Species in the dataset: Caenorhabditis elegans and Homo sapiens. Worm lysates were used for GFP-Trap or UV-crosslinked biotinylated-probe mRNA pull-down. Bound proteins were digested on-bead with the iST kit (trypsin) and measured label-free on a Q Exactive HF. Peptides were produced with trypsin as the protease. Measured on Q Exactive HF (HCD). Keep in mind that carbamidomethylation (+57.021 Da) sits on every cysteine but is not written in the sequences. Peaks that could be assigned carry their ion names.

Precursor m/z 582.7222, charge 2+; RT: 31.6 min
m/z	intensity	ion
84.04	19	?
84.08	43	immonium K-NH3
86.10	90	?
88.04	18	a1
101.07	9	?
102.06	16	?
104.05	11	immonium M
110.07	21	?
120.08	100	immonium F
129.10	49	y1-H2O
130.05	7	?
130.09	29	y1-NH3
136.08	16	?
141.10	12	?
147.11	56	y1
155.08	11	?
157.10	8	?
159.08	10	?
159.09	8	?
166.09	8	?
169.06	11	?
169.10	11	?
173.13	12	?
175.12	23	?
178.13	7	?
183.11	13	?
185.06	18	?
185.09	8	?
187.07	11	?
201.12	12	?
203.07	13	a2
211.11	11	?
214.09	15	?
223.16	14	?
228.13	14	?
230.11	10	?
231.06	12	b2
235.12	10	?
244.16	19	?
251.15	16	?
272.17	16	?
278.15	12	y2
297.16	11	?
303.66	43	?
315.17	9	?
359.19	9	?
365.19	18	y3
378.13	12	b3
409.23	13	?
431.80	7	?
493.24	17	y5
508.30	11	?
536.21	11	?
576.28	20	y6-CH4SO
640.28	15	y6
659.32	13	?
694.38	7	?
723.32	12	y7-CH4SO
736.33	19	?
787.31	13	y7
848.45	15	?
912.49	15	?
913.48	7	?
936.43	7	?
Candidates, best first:
1. DDFM[Oxidation]M[Oxidation]GASMK	near certain
Modified residues: oxidation on M4 and oxidation on M5
Elemental formula: C46H73N11O18S3
Theoretical neutral mass: 1163.4297 Da
Precursor error: +0.1 ppm
Bonds covered: 7 of 9
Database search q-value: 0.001
Source protein: RRP15-like protein (RRP15, Q9Y3B9)
Neutral mass: 1163.430 Da